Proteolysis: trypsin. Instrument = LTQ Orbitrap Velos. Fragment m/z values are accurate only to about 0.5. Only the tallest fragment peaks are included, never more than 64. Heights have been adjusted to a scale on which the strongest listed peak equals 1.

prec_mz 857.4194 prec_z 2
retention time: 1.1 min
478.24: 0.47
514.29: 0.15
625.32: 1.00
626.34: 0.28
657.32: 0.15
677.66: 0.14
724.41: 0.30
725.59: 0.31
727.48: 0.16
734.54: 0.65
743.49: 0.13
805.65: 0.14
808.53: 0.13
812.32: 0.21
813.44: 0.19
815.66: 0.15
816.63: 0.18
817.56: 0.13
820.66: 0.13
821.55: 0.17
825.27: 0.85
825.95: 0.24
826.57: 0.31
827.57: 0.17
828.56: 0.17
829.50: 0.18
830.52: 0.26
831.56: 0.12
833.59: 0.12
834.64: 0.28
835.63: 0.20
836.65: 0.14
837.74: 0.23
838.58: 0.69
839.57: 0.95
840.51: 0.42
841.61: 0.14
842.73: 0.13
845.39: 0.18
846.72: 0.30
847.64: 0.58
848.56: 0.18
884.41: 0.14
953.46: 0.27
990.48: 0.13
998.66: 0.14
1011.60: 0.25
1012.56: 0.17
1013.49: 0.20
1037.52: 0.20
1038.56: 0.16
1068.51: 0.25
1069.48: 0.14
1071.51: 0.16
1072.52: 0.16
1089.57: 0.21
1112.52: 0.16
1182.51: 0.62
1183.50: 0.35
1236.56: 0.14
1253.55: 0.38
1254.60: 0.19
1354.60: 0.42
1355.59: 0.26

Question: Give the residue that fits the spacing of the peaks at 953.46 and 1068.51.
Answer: Peak-to-peak difference 115.05; matches aspartate (D), residue mass 115.03.

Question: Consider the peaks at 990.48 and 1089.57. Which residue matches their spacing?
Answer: Observed difference: 99.09. Matching residue: valine (V). Residue mass: 99.07.

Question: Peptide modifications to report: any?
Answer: Nope.

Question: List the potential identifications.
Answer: FVITANDQTVFSESR
Certainty: 99%
Other candidates: none in contention

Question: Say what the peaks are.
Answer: 478.24 y4, 514.29 b5-H2O, 625.32 y5, 626.34 y5 13C, 724.41 y6, 734.54 y13(2+), 825.27 y7, 953.46 y8, 990.48 b9, 1068.51 y9, 1069.48 y9 13C, 1071.51 b10-H2O, 1072.52 b10-NH3, 1089.57 b10, 1182.51 y10, 1183.50 y10 13C, 1236.56 b11 or y11-NH3, 1253.55 y11, 1254.60 y11 13C, 1354.60 y12, 1355.59 y12 13C

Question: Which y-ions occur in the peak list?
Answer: y4, y5, y6, y7, y8, y9, y10, y11, y12 and y13.

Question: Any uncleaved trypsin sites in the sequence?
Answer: No missed cleavages.

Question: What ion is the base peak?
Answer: m/z 625.32 is y5: the last 5 residues (FSESR), charge 1+.

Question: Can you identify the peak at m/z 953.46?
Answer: The signal at m/z 953.46 corresponds to y8, namely the last 8 residues (QTVFSESR), charge 1+.